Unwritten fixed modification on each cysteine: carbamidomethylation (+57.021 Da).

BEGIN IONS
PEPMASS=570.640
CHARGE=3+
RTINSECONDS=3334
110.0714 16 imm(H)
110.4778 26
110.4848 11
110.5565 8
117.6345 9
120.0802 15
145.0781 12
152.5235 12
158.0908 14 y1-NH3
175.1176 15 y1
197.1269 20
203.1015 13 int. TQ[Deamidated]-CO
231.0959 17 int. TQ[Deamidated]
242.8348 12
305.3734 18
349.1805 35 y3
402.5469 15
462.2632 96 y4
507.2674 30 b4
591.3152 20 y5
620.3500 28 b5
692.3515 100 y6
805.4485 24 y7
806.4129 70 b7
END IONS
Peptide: HQQLLGEVLTQ[Deamidated]LSSR
Assignment confidence: 99%
Alternatives: none
Mods: deamidation on Q11
Monoisotopic mass: 1708.9108 Da
Bonds covered: 9 of 14
Protein's organism: Homo sapiens
Residues the ladder does not order: H1-L4, G6-E7

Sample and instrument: Species: Homo sapiens. Digest: trypsin. The fragmentation method was HCD.